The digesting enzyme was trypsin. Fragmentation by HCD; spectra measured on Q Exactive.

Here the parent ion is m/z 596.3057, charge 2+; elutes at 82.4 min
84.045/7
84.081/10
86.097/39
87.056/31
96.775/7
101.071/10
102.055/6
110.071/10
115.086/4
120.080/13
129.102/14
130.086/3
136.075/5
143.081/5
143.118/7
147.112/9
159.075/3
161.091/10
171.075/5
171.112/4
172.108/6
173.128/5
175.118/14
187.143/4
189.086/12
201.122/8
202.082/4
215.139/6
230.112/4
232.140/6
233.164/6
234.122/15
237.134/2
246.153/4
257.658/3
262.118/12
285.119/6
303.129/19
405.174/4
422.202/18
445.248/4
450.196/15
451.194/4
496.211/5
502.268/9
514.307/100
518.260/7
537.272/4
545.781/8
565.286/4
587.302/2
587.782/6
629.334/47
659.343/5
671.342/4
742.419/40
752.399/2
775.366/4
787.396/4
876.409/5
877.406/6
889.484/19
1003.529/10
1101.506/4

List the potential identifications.
TSNFIDPK[+57.0215]GR, probability 0.85

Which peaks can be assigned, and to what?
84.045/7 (?)
84.081/10 (?)
86.097/39 (L/I immonium)
87.056/31 (N immonium)
96.775/7 (?)
101.071/10 (?)
102.055/6 (?)
110.071/10 (?)
115.086/4 (?)
120.080/13 (F immonium)
129.102/14 (?)
130.086/3 (?)
136.075/5 (?)
143.081/5 (?)
143.118/7 (?)
147.112/9 (?)
159.075/3 (?)
161.091/10 (a2)
171.075/5 (b2-H2O)
171.112/4 (?)
172.108/6 (?)
173.128/5 (?)
175.118/14 (y1)
187.143/4 (?)
189.086/12 (b2)
201.122/8 (?)
202.082/4 (int SN)
215.139/6 (?)
230.112/4 (?)
232.140/6 (y2)
233.164/6 (?)
234.122/15 (int NF-CO)
237.134/2 (?)
246.153/4 (?)
257.658/3 (?)
262.118/12 (int NF)
285.119/6 (b3-H2O)
303.129/19 (b3)
405.174/4 (?)
422.202/18 (a4)
445.248/4 (y7²⁺)
450.196/15 (b4)
451.194/4 (?)
496.211/5 (?)
502.268/9 (y8²⁺)
514.307/100 (y4)
518.260/7 (?)
537.272/4 (y9-NH3²⁺)
545.781/8 (y9²⁺)
565.286/4 (?)
587.302/2 (precursor-H2O²⁺)
587.782/6 (?)
629.334/47 (y5)
659.343/5 (?)
671.342/4 (?)
742.419/40 (y6)
752.399/2 (?)
775.366/4 (b7)
787.396/4 (?)
876.409/5 (?)
877.406/6 (?)
889.484/19 (y7)
1003.529/10 (y8)
1101.506/4 (?)

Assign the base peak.
You are looking at y4 at m/z 514.307, which corresponds to the last 4 residues (PKGR), charge 1+.

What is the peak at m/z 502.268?
The peak at m/z 502.268 is assigned to y8²⁺, which represents the last 8 residues (NFIDPKGR), charge 2+.

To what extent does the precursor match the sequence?
The deviation from the calculated m/z of 596.3095 is -6.3 ppm.

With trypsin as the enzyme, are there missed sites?
There are none.